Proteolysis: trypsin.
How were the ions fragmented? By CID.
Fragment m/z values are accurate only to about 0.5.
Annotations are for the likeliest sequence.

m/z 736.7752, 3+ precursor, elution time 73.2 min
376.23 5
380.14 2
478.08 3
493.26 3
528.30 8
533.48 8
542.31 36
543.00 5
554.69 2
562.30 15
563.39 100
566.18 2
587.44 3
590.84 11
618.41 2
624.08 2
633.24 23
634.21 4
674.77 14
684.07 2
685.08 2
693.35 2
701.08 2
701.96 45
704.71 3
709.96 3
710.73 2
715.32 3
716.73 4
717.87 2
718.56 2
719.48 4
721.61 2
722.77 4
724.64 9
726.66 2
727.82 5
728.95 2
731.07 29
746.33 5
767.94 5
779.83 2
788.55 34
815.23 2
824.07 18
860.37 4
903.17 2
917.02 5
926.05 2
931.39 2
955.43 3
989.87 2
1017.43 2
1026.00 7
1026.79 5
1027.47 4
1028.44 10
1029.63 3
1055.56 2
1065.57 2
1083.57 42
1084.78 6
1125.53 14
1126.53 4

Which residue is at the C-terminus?
Lysine, written K.

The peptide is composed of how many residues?
The peptide has 14 residues.

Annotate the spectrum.
y1	376.23
y2	562.30
y3	633.24
y4	746.33
y5	860.37
y7	1028.44
y8	1125.53
y8(2+)	563.39
y11(2+)	719.48
y12(2+)	767.94
b1	587.44
b5	955.43
b6	1083.57
b6(2+)	542.31
b7(2+)	590.84
b9(2+)	674.77
b11(2+)	788.55
b12(2+)	824.07
b13(2+)	917.02
y3+i	634.21
y7+i	1029.63
y8+i	1126.53

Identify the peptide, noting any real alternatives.
(tmt)-K(tmt)SPPSQPPANIAWK(tmt)
Confidence: 99%

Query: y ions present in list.
y1, y2, y3, y4, y5, y7, y8, y11 and y12.